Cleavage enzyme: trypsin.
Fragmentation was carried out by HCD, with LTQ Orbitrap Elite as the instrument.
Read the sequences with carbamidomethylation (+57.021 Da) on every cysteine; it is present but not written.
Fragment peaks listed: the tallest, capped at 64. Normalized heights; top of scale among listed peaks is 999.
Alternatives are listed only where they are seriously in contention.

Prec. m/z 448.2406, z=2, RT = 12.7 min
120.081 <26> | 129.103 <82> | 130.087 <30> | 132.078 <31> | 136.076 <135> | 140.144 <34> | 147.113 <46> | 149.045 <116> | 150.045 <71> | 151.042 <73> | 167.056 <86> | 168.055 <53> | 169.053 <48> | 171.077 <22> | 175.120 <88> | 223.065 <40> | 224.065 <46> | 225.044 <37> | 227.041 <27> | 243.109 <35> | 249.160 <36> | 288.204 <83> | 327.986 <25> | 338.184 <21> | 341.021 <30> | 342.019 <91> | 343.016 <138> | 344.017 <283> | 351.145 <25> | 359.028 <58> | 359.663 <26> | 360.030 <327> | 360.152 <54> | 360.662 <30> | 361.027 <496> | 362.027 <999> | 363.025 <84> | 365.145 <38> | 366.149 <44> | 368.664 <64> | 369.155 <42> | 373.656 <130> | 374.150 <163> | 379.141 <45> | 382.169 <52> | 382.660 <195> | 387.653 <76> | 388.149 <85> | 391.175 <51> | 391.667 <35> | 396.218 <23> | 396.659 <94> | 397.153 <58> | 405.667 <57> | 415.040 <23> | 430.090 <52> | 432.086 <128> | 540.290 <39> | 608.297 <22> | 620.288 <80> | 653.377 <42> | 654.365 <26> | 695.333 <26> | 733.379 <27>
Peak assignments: {"y1": 175.120, "y2": 288.204, "y5": 653.377, "y4": 540.290, "b2": 243.109, "b3-18": 338.184}
Best match: NQLHDLR
Confidence: highly likely
Next best: none
Elemental formula: C37H62N14O12
Calculated mass: 894.4672 Da
Precursor error: -0.6 ppm
Intensity explained: 5%
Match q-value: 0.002
Neutral mass: 894.467 Da
Order taken from the database: N1-Q2, H4-D5